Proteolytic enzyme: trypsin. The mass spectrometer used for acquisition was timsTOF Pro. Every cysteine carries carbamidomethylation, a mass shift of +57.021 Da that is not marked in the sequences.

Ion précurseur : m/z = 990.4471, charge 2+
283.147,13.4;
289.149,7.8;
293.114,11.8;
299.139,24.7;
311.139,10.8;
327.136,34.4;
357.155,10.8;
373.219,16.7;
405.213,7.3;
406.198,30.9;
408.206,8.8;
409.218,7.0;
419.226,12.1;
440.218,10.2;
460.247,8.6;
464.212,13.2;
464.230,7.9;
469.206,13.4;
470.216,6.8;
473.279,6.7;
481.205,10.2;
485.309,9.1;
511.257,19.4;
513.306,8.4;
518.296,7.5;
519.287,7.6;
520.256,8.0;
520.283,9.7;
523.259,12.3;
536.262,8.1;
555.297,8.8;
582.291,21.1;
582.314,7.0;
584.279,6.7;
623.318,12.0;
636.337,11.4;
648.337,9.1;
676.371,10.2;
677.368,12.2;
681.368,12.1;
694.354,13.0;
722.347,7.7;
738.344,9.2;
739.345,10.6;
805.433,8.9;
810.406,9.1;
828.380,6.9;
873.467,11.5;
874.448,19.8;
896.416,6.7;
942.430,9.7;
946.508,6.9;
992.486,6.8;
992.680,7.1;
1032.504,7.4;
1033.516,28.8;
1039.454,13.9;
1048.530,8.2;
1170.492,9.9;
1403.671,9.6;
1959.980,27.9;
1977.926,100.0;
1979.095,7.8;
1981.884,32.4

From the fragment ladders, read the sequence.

Neutral precursor mass: 1978.880 Da, from m/z 990.4471 at charge 2+.

y series (read from the C-terminus; start 19.018, water plus a proton):
y? 373.219: +354.201 = a stretch of undetermined residues
y? 460.247: +87.028 = S
y? 623.318: +163.071 = Y
y? 738.344: +115.026 = D
y? 1039.454: +301.110 = a gap, perhaps D + W
y? 1170.492: +131.038 = M
Delta (MH+ - last y): 809.39 = a stretch of undetermined residues

b ladder from the N-terminus, baseline proton = 1.007:
b2 327.136: +326.129 = a gap consistent with Y + Y
b3 440.218: +113.082 = L/I
b4 511.257: +71.039 = A
b5 582.291: +71.034 = A
b6 681.368: +99.077 = V
b7 810.406: +129.038 = E

Result: [326.129 Da]LAAVEM[301.110 Da]DYS[354.201 Da], incomplete where a mass is shown. I and L are not distinguished.

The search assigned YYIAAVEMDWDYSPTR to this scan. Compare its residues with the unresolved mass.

YY accounts for the 326.129 gap (calc. 326.127).
DW accounts for the 301.110 gap (calc. 301.106).
PTR accounts for the 354.201 gap (calc. 354.202).
Its calculated mass is 1978.877 Da, and the precursor gives 1978.880.

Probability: 0.99
Annotated peaks:
b2: 327.136
a2: 299.139
b5: 582.291
b4: 511.257
y3: 373.219
y8: 1039.454
b6: 681.368
y5: 623.318
b3: 440.218
y9: 1170.492
y6: 738.344
b7: 810.406
y4: 460.247